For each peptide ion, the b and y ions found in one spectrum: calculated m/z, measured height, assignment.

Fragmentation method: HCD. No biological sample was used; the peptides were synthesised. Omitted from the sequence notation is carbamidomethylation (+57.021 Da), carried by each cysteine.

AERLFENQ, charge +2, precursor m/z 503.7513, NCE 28
147.076: 48 y1 / 201.087: 10 b2 / 261.119: 26 y2 / 309.174: 3 b5++ / 357.188: 19 b3 /
373.695: 9 b6++ / 390.162: 4 y3 / 430.717: 14 b7++ / 470.272: 19 b4 / 537.230: 2 y4 /
617.341: 68 b5 / 746.383: 100 b6 / 806.416: 8 y6 / 860.426: 76 b7 / 935.458: 2 y7

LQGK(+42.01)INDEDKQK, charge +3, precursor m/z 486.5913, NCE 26
147.113: 4 y1 / 202.137: 2 y3++ / 242.150: 18 b2 / 275.171: 2 y2 / 299.171: 2 b3 /
324.172: 1 y5++ / 381.685: 1 y6++ / 403.266: 4 y3 / 438.707: 4 y7++ / 469.277: 3 b4 /
495.249: 7 y8++ / 518.293: 3 y4 / 580.301: 4 y9++ / 582.361: 1 b5 / 608.812: 100 y10++ /
647.336: 4 y5 / 672.841: 18 y11++ / 762.363: 4 y6 / 876.406: 8 y7 / 989.490: 6 y8

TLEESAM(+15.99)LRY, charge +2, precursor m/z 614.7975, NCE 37
182.081: 9 y1 / 215.139: 100 b2 / 335.173: 2 y5++ / 338.182: 17 y2 / 344.182: 13 b3 /
451.266: 32 y3 / 473.224: 2 b4 / 598.302: 19 y4 / 669.339: 23 y5 / 756.371: 49 y6 /
885.413: 47 y7 / 1014.456: 66 y8